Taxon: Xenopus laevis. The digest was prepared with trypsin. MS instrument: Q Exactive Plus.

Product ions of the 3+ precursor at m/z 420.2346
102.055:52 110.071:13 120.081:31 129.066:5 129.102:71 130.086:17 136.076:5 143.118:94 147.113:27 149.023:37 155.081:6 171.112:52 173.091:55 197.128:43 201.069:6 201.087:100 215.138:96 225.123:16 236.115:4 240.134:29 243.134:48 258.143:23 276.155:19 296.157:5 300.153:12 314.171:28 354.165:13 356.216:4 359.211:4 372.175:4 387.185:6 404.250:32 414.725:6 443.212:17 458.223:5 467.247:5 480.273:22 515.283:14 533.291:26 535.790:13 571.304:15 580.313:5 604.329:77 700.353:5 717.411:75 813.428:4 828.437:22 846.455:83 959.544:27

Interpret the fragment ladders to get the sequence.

For the precursor at m/z 420.2346 in charge state 3+, the neutral mass is 1257.682 Da.

y ladder, starting at 19.018 for water plus a proton, read from the C-terminus:
y1 147.113: +128.095 = K
y2 276.155: +129.042 = E
y3 404.250: +128.095 = K
y4 533.291: +129.041 = E
y5 604.329: +71.038 = A
y6 717.411: +113.082 = L/I
y7 846.455: +129.044 = E
y8 959.544: +113.089 = L/I
The last y ion falls 299.15 short of MH+, which corresponds to a gap consistent with L/I + W

From a start of one proton (1.007), the b ions read from the N-terminal end:
b2 171.112: +170.105 = a gap consistent with A + V, or G + L/I
b3 300.153: +129.041 = E

Result: [gap 170.105]ELELAEKEK, incomplete where a mass is shown. Any L could be I.

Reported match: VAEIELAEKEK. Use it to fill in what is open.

VA weighs 170.106, for the gap of 170.105.
Whole peptide: calculated 1257.682 Da, measured 1257.682.

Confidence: confident
Ion assignments:
- 102.055: immonium E
- 129.102: y1-H2O
- 130.086: y1-NH3
- 143.118: a2
- 147.113: y1
- 171.112: b2
- 173.091: int. AE-CO
- 201.087: int. AE
- 215.138: int. EI-CO
- 225.123: int. EI-H2O
- 243.134: int. EI
- 258.143: y2-H2O
- 276.155: y2
- 296.157: int. AEI-H2O
- 300.153: b3
- 314.171: int. AEI
- 354.165: int. EIE-H2O
- 356.216: int. IEL
- 359.211: y6 2+
- 372.175: int. EIE
- 387.185: int. EKE
- 404.250: y3
- 414.725: y7-H2O 2+
- 443.212: int. AEIE
- 458.223: int. AEKE
- 480.273: y8 2+
- 515.283: y4-H2O
- 533.291: y4
- 535.790: y9-H2O 2+
- 571.304: y10-H2O 2+
- 580.313: y10 2+
- 604.329: y5
- 717.411: y6
- 828.437: y7-H2O
- 846.455: y7
- 959.544: y8